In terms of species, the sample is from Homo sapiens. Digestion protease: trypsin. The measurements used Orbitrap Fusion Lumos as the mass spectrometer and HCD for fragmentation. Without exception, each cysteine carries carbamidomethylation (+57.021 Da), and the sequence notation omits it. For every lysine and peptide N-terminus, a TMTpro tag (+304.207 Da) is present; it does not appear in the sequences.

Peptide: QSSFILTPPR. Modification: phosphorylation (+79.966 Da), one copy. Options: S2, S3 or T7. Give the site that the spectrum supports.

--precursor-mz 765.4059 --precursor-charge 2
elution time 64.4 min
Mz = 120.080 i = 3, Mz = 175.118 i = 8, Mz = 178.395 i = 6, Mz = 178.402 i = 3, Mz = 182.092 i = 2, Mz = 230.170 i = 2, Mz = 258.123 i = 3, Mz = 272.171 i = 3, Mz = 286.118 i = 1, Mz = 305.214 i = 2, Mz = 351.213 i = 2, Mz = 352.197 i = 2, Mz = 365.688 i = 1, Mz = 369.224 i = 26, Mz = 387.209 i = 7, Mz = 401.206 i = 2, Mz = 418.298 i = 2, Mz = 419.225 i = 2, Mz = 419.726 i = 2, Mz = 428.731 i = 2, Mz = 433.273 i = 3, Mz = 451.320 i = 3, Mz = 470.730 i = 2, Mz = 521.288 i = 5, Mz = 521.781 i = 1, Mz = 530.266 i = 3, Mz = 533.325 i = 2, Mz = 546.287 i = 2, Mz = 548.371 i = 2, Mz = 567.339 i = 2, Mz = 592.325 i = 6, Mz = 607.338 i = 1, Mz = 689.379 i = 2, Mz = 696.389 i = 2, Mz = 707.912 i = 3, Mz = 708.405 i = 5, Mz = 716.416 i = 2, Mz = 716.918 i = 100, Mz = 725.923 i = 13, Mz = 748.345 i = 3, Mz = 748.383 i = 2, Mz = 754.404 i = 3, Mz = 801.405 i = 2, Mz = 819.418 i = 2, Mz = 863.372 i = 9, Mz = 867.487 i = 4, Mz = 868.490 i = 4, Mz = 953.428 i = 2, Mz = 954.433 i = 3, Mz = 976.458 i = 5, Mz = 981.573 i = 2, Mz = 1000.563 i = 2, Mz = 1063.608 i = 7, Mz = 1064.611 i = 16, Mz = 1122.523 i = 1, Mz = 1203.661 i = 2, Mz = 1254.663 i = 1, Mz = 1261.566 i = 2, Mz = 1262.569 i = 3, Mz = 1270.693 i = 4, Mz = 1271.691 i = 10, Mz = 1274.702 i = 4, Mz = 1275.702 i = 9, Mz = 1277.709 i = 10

The modification lies on T7, hence QSSFILT[+79.9663]PPR. Checked against b3 at 607.338, b4 at 754.404 and b5 at 867.487: T7 fits, no fit for S3. Placement on T7 fits b3 at 607.338, b4 at 754.404 and b5 at 867.487; placement on S2 does not.

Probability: 0.99
Labelled peaks: 175.118 (y1), 272.171 (y2), 369.224 (y3), 433.273 (b1), 607.338 (b3), 754.404 (b4), 867.487 (b5), 351.213 (y3-H2O), 352.197 (y3-NH3), 1063.608 (b7-H3PO4), 716.416 (p-H3PO4++), 120.080 (immonium F), 305.214 (intact tag)